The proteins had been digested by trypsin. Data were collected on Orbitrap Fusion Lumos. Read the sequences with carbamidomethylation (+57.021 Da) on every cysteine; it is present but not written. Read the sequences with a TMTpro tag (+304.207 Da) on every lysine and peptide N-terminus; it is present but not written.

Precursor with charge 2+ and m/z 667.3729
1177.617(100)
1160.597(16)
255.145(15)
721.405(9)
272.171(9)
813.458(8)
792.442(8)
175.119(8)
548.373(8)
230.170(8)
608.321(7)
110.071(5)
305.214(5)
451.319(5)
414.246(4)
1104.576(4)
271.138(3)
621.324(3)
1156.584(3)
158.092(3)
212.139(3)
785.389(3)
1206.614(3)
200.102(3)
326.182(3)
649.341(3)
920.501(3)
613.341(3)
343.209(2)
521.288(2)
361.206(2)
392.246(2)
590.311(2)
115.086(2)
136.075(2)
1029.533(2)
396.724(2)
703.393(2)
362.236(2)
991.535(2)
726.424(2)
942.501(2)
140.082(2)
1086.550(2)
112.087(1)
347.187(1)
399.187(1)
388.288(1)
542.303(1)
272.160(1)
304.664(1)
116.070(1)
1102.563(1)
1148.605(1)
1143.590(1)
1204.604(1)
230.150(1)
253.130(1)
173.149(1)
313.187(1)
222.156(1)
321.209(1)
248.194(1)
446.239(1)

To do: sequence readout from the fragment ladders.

Precursor: m/z 667.3729; charge: 2+; neutral mass: 1332.731 Da.

y series, C-terminal end first, starting from the mass of water plus a proton (19.018):
y1 175.119: +156.101 = R
y2 272.171: +97.052 = P
y3 343.209: +71.038 = A
y4 414.246: +71.037 = A
y5 542.303: +128.057 = Q
y6 613.341: +71.038 = A
y7 726.424: +113.083 = L/I
y8 813.458: +87.034 = S
y9 942.501: +129.043 = E
What is left from the last y ion to MH+: 391.24 = S with the terminal +304.21

b ions in order from the N-terminus, measured from a proton (1.007):
b1 392.246: +391.239 = S with the terminal +304.21
b2 521.288: +129.042 = E
b3 608.321: +87.033 = S
b4 721.405: +113.084 = L/I
b5 792.442: +71.037 = A
b6 920.501: +128.059 = Q
b7 991.535: +71.034 = A
MH+ minus water minus the last b ion: 324.19 = a stretch of undetermined residues

SESLAQAAPR, calculated mass 1332.732 Da, is the peptide that was matched. The steps do not tell L from I, so the letters chosen there are not shown by the ladders.

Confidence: 99%
Peaks accounted for:
imm. R-NH3 112.087
y1-NH3+ 158.092
y1+ 175.119
y2-NH3+ 255.145
int. AQA 271.138
int. SLA 272.160
y2+ 272.171
tag ion 305.214
int. LAQ 313.187
y3-NH3+ 326.182
y3+ 343.209
b1+ 392.246
y4+ 414.246
b2+ 521.288
y5+ 542.303
b3-H2O+ 590.311
b3+ 608.321
y6+ 613.341
b4-H2O+ 703.393
b4+ 721.405
y7+ 726.424
b5+ 792.442
y8+ 813.458
b6+ 920.501
y9+ 942.501
b7+ 991.535